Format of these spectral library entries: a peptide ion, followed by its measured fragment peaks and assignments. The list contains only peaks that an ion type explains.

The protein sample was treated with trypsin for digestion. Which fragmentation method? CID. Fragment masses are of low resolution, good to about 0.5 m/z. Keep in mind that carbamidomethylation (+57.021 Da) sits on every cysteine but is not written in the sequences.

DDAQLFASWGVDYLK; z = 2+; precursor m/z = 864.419
- 423.04(31) "y3"
- 538.16(52) "y4"
- 542.99(39) "b5"
- 690.13(52) "b6"
- 694.10(88) "y6"
- 761.18(83) "b7"
- 848.03(62) "b8"
- 849.03(42) "b8 M+1"
- 880.10(71) "y7"
- 881.12(32) "y7 M+1"
- 967.17(91) "y8"
- 968.13(66) "y8 M+1"
- 1034.09(31) "b9"
- 1038.16(100) "y9"
- 1039.13(64) "y9 M+1"
- 1185.17(91) "y10"
- 1190.16(43) "b11"
Match confidence: very high